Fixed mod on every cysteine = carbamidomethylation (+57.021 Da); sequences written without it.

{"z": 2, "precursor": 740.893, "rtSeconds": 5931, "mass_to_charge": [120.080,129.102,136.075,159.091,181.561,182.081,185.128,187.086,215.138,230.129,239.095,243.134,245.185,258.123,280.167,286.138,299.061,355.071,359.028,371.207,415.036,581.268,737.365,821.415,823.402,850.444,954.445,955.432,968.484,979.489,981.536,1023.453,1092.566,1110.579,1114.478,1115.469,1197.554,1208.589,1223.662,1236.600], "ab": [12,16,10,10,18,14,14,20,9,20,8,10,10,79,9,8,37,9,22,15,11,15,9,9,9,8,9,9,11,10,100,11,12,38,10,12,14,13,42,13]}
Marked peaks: [(159.091, "immonium W"), (215.138, "int. LE-CO"), (230.129, "a2"), (243.134, "int. LE"), (245.185, "y2"), (258.123, "b2"), (371.207, "b3"), (581.268, "int. PDRPN(+0.98)"), (981.536, "y9"), (1092.566, "y10-H2O"), (1110.579, "y10"), (1223.662, "y11"), (1236.600, "b11")]
Proposed peptide: AWLEPDRPN(+0.98)GVIL (leaning, 80%)
Precursor neutral mass: 1479.771 Da

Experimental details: The analysed material came from Homo sapiens. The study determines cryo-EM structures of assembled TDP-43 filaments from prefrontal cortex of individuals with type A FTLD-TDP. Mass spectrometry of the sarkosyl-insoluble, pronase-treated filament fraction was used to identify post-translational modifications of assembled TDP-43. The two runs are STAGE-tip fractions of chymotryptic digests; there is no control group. The peptides come from proteins digested with chymotrypsin. Mass spectrometer Orbitrap Eclipse, fragmentation HCD.